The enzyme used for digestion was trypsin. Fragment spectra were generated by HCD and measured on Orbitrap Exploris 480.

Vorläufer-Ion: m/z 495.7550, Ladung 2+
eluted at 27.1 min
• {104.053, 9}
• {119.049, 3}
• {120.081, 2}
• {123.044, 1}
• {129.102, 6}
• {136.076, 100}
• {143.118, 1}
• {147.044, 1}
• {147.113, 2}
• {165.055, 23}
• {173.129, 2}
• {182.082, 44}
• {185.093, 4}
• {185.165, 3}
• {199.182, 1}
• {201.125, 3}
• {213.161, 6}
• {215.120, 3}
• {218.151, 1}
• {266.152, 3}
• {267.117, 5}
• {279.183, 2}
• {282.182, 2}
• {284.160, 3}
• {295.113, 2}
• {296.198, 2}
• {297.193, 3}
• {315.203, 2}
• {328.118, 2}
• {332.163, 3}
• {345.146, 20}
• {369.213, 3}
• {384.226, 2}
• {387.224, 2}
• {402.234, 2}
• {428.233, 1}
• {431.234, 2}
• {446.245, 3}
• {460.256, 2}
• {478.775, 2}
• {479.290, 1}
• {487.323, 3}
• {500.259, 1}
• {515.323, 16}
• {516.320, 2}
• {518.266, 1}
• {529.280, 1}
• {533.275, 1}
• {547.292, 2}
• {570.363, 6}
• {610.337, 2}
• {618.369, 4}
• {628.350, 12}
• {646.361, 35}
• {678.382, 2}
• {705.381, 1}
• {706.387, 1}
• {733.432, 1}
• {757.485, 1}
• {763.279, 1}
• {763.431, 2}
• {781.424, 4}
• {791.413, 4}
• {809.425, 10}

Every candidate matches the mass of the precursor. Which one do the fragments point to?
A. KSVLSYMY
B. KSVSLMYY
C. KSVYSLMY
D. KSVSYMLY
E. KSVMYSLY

The answer is B.

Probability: 98%
Fragment assignments: M immonium at 104.05, Y immonium at 136.08, int(SL-CO) at 173.13, y1 at 182.08, int(SL) at 201.13, int(MY-CO) at 267.12, int(MY) at 295.11, b3-H2O at 297.19, b3 at 315.20, int(SLM) at 332.16, y2 at 345.15, b4-H2O at 384.23, int(SVSL) at 387.22, b4 at 402.23, int(VSLM) at 431.23, a5 at 487.32, b5 at 515.32, a6 at 618.37, b6-H2O at 628.35, b6 at 646.36, a7 at 781.42, b7-H2O at 791.41, b7 at 809.43